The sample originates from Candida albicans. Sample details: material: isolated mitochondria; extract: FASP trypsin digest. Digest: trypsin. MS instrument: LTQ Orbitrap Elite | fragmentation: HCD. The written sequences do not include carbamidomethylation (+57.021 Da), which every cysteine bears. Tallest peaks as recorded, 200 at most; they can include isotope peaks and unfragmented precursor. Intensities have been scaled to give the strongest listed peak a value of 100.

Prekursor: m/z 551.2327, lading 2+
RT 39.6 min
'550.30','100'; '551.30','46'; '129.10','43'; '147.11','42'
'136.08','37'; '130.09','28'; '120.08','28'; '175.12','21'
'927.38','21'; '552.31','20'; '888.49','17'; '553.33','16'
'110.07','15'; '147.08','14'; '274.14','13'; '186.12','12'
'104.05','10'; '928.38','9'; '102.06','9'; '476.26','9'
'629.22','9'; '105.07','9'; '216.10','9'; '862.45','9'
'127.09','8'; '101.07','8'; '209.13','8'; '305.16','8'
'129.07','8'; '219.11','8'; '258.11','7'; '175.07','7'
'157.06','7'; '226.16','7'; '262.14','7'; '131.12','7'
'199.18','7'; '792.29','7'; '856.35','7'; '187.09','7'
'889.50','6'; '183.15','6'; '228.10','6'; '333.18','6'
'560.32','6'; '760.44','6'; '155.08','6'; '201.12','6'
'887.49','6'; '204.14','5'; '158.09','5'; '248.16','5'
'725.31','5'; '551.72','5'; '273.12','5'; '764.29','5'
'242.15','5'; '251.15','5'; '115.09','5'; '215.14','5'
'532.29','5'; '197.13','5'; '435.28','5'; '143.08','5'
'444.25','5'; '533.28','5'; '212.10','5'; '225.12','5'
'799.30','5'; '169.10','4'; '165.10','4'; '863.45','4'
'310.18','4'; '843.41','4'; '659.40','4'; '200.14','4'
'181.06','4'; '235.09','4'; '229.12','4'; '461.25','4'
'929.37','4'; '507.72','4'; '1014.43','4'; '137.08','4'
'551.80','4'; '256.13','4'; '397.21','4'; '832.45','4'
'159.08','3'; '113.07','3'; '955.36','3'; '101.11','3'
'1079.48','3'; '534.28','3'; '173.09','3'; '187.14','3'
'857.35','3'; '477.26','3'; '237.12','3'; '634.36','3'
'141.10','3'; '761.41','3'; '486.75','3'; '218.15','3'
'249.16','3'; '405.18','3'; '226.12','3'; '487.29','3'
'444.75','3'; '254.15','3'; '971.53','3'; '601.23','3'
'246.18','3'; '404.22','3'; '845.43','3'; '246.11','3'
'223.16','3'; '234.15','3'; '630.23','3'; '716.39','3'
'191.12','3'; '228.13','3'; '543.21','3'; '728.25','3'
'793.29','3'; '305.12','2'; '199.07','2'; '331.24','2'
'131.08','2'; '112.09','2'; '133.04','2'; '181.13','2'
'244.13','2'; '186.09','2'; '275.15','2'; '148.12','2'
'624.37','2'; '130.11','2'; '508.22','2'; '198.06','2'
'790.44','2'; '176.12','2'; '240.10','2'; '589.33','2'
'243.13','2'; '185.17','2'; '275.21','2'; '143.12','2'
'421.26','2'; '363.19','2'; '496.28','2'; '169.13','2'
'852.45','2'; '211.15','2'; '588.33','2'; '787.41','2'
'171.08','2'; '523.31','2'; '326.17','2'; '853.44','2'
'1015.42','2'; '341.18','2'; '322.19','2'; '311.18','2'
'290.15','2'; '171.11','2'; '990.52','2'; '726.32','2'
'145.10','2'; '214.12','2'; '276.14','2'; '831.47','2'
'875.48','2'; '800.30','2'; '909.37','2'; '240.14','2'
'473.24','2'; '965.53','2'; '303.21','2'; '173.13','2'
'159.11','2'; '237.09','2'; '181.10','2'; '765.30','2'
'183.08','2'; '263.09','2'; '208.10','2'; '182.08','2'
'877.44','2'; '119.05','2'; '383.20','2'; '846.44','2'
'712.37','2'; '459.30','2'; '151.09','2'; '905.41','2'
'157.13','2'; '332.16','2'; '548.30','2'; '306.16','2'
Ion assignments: y1 +K at 147.11 | y2 +Y at 310.18 | y3 +Y at 473.24 | y5 +TE[+21.9819] at 725.31 | y6 +M at 856.35 | y8 +SA at 1014.43 | y8^2 at 507.72 | b2 +SS at 175.07 | b3 +A at 246.11 | b6 +MTE[+21.9819] at 629.22 | b7 +Y at 792.29 | b8 +Y at 955.36 | y1-H2O at 129.10 | y1-NH3 at 130.09 | b2-H2O at 157.06 | b3-H2O at 228.10 | a2 at 147.08 | a6 at 601.23 | a7 at 764.29 | K immonium at 101.11 | M immonium at 104.05 | Y immonium at 136.08 | y1-H2O iso1 at 130.11 | Y immonium iso1 at 137.08 | y1 iso1 at 148.12 | y8^2 iso1 at 508.22 | b6 iso1 at 630.23 | y5 iso1 at 726.32 | a7 iso1 at 765.30 | b7 iso1 at 793.29 | y6 iso1 at 857.35 | y8 iso1 at 1015.42
Peptide: SSAMTEYYK and a sodium ion in place of a proton (+21.982 Da), position not fixed by the fragments 90%